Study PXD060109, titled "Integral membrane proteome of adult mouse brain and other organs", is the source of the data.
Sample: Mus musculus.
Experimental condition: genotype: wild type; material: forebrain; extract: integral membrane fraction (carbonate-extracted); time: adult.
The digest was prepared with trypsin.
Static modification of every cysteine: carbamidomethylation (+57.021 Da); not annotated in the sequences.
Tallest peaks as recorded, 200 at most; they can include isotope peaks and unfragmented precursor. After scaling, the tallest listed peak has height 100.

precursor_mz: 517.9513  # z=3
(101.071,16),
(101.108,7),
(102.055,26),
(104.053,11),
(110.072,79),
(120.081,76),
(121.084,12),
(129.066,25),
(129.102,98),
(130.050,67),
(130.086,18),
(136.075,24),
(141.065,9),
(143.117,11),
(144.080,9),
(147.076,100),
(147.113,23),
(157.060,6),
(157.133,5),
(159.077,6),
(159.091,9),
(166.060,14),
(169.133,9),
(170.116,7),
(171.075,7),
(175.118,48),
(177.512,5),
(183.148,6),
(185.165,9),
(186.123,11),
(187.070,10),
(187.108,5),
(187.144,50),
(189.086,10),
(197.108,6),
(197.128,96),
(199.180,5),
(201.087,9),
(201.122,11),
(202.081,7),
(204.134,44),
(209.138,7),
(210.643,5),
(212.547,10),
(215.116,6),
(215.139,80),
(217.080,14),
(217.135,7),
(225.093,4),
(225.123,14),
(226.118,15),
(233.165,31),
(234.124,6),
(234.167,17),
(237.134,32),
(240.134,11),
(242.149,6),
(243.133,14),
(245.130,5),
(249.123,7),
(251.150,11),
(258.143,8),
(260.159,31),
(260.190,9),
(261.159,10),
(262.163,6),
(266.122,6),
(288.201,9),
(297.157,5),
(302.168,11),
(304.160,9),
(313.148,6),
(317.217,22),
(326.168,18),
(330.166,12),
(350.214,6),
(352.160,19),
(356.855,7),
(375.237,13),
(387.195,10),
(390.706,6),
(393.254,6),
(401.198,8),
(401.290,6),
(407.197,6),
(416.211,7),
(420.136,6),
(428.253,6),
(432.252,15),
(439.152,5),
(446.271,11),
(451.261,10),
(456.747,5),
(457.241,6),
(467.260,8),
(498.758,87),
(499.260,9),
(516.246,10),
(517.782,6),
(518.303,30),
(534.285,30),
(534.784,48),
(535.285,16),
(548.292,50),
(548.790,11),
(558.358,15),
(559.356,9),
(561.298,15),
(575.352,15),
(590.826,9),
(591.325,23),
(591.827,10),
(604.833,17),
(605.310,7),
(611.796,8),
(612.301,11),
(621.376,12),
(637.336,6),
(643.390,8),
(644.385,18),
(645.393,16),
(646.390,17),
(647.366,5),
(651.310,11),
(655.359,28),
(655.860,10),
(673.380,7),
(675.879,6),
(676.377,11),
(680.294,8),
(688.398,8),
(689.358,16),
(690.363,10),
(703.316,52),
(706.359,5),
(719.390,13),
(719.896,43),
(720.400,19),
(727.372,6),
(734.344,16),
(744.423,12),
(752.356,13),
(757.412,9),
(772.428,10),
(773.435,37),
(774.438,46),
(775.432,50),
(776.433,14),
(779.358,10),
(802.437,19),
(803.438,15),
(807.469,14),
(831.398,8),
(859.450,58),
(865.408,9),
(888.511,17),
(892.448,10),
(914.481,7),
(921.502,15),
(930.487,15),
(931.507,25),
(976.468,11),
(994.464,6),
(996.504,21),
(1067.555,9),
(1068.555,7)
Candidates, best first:
1. EITIVHDADLQIGK - very high
Elemental formula: C68H114N18O23
Calculated monoisotopic mass: 1550.8304 Da
Precursor mass error: +1.1 ppm
Cleavages seen: 11 of 13
Precursor neutral mass: 1550.832 Da
Order not shown by the fragments: E1-I2, L10-Q11
Fragment assignments: 147.11 y1, 204.13 y2, 317.22 y3, 558.36 y5, 673.38 y6, 744.42 y7, 859.45 y8, 996.50 y9, 498.76 y9²⁺, 548.29 y10²⁺, 604.83 y11²⁺, 655.36 y12²⁺, 243.13 b2, 129.10 y1-H2O, 130.09 y1-NH3, 186.12 y2-H2O, 187.11 y2-NH3, 428.25 y4-NH3, 225.12 b2-H2O, 326.17 b3-H2O, 976.47 b9-H2O, 102.06 a1, 215.14 a2, 352.16 VHD internal, 101.07 imm(Q), 101.11 imm(K), 110.07 imm(H), 499.26 y9²⁺ 13C, 548.79 y10²⁺ 13C, 655.86 y12²⁺ 13C
Probably mixed in: SNKGELSGLLHQLQEKER (4+), giving 175.12 y1, 202.08 b2, 304.16 y2, 387.20 b4, 432.25 y3, 561.30 y4, 689.36 y5, 802.44 y6, 1067.56 y8